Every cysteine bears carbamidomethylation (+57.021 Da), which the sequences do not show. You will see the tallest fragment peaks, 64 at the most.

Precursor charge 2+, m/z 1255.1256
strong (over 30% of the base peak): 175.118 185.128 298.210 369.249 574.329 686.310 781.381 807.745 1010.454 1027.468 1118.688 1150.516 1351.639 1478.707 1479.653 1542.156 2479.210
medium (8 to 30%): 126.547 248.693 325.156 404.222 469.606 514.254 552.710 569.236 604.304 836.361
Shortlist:
- LAILAEQYEQSINEMMASQALR | 90%
Modified residues: none
Monoisotopic mass: 2508.2352 Da
Matched intensity: 31%
Bond coverage: 5 of 21
Source protein: Serine/threonine-protein kinase TAO3 (TAOK3, Q9H2K8)
Residues: 765-786
Neutral mass: 2508.237 Da
Residues whose order the peaks leave open: L1-A2, L4-E9, Q10-A17, S18-L21
Peaks accounted for:
175.118  y1
574.329  y5
1478.707  y13
185.128  b2
298.210  b3
369.249  internal AILA

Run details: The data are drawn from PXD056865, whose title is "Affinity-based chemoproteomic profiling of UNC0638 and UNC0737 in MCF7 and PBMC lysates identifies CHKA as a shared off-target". Material from Homo sapiens was analysed. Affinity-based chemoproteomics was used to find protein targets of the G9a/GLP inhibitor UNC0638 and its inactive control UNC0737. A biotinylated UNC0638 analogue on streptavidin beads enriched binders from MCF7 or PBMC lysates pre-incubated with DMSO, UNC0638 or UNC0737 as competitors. Sample details: strain: peripheral blood mononuclear cells; material: whole cell lysate; extract: affinity pull-down on immobilised UNC0965 (biotinylated UNC0638). Enzyme: trypsin. Spectra from Q Exactive. The software merged each recognised isotope cluster into one peak at charge 1.